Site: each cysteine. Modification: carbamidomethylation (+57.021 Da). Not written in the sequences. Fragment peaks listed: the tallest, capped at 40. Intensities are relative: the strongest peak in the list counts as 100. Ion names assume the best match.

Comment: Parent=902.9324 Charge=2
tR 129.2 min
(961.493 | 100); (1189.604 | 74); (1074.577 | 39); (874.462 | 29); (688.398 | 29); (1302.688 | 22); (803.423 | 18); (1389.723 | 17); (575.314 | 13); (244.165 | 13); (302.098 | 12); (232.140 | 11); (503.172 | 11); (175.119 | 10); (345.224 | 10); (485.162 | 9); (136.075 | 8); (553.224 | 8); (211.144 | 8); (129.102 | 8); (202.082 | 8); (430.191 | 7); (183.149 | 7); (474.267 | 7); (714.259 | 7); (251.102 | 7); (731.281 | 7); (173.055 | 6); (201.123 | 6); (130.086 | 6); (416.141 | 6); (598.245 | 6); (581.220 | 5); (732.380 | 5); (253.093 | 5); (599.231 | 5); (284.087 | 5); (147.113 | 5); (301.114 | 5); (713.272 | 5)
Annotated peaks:
mz,ion
175.119,y1+ +R
232.140,y2+ +G
345.224,y3+ +L
474.267,y4+ +E
575.314,y5+ +T
688.398,y6+ +L
803.423,y7+ +D
874.462,y8+ +A
961.493,y9+ +S
1074.577,y10+ +I
1189.604,y11+ +D
1302.688,y12+ +L
1389.723,y13+ +S
173.055,b2+ +DG
302.098,b3+ +E
416.141,b4+ +N
503.172,b5+ +S
731.281,b7+ +LD
284.087,b3-H2O+
485.162,b5-H2O+
598.245,b6-H2O+
599.231,b6-NH3+
713.272,b7-H2O+
714.259,b7-NH3+
201.123,int SL
202.082,int NS
301.114,int GEN
430.191,int NSLD
Match: DGENSLDISADLTELGR
Confidence in the match: confident
Theoretical neutral mass: 1803.8487 Da
Precursor mass error: +0.9 ppm
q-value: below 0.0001
Measured neutral mass: 1803.850 Da

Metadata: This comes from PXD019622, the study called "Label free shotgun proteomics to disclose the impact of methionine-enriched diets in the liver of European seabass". Sampled organism(s): Dicentrarchus labrax. Sample details: material: liver; time: 85 days of feeding. Protein cleavage by trypsin. Spectrometer: Q Exactive.